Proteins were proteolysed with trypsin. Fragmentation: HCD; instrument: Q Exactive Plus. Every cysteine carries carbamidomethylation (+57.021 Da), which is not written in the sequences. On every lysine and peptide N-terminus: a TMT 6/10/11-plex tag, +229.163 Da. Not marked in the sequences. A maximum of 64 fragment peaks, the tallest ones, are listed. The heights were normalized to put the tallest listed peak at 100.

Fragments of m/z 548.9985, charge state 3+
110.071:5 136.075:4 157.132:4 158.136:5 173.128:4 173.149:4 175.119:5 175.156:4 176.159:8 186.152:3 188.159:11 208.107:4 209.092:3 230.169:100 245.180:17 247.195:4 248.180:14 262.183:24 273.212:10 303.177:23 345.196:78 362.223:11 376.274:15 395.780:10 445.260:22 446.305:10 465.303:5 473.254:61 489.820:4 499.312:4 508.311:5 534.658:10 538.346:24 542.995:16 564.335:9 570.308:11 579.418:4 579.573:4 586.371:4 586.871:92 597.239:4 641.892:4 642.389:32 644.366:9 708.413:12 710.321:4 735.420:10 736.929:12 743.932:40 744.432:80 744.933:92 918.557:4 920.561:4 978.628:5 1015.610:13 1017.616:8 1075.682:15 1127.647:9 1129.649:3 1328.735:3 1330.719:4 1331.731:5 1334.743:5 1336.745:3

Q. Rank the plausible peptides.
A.
- DQPPSTGKK | very high, 99%

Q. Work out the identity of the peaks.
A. tag ion (230.169), b1 (345.196), y1 (376.274), y3^2 (395.780), a2 (445.260), y4^2 (446.305), b2 (473.254), y5^2 (489.820), y6^2 (538.346), parent-18^3 (542.995), b3 (570.308), y7^2 (586.871), y8-18^2 (641.892), y8-17^2 (642.389), y5 (978.628), y6 (1075.682)